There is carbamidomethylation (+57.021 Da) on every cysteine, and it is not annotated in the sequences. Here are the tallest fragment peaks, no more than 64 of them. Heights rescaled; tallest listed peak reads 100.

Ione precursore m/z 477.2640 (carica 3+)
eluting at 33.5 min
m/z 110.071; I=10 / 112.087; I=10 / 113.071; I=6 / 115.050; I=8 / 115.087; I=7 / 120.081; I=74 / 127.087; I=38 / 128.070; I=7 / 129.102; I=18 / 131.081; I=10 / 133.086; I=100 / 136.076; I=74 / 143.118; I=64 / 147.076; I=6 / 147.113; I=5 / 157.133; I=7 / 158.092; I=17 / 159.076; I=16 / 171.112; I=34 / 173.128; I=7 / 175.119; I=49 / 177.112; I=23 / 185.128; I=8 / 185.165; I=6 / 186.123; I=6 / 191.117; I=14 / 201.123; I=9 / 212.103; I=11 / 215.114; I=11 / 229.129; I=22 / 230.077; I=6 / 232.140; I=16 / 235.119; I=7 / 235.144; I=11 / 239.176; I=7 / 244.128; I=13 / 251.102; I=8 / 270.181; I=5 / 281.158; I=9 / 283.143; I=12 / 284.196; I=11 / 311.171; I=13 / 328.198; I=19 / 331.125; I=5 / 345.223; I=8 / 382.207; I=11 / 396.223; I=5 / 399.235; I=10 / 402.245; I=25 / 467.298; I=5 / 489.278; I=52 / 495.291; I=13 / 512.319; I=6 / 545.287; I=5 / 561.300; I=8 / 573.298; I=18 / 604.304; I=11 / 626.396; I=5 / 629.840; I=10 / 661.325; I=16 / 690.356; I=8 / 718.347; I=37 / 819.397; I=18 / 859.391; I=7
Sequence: GK(carb)VALVTGGDSGIGR (0.45); (carb)-GKVALVTGGDSGIGR (0.45)
Localization is not certain.
Observed mass: 1428.770 Da
Identified fragments for the first candidate: {"y(5)": 489.278, "y(1)": 175.119, "y(8)": 718.347, "y(4)": 402.245, "b(2)": 229.129, "b(3)": 328.198, "y(9)": 819.397, "y(1)-NH3": 158.092, "y(7)": 661.325, "y(2)": 232.140, "b(4)-H2O 2+": 191.117, "b(3)-NH3": 311.171, "b(5)-NH3": 495.291, "b(2)-NH3": 212.103, "y(6)": 604.304, "int. VAL": 284.196, "y(2)-NH3": 215.114, "b(4)-NH3": 382.207, "imm R-NH3": 112.087, "b(4)": 399.235, "y(3)": 345.223, "int. GGD": 230.077, "b(5)": 512.319, "int. TGGD": 331.125}

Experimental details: Protein digestion was performed with trypsin. Frag. method: HCD.